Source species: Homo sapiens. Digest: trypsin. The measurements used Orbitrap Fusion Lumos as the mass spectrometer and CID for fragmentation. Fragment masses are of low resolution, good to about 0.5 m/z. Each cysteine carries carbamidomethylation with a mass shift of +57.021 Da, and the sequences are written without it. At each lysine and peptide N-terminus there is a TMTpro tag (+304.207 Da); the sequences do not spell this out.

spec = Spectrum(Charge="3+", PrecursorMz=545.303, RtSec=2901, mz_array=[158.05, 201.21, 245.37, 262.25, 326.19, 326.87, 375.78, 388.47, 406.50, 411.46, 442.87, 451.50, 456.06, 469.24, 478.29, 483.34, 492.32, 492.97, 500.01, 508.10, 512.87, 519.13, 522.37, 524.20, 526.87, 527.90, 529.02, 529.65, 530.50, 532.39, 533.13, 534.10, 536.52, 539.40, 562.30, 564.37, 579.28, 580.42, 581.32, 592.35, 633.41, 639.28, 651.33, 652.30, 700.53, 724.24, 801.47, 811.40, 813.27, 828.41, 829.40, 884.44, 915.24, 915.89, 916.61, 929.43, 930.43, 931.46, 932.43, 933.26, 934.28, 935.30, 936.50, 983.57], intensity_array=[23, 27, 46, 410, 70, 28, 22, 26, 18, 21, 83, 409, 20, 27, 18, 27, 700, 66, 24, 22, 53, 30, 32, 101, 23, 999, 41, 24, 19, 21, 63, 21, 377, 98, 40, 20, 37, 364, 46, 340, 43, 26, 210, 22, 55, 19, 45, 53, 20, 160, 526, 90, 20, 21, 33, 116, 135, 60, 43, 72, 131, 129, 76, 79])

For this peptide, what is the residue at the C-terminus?
Lysine, K.

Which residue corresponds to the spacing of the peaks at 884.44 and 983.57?
The spacing comes out at 99.13. That corresponds to valine (V), residue mass 99.07.

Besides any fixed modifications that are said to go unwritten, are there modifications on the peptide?
No, nothing to report.

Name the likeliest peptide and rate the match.
TEYDAVAEK
Confidence in the match: 0.99

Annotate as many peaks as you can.
375.78  y4^2+
411.46  y5^2+
442.87  b5^2+
451.50  y1
492.32  b6^2+
527.90  b7^2+
539.40  parent-H2O^3+
580.42  y2
581.32  y2 iso1
592.35  b8^2+
633.41  y3-H2O
651.33  y3
652.30  y3 iso1
884.44  b5
983.57  b6

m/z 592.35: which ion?
m/z 592.35, ion b8^2+, the first 8 residues (TEYDAVAE), charge 2+.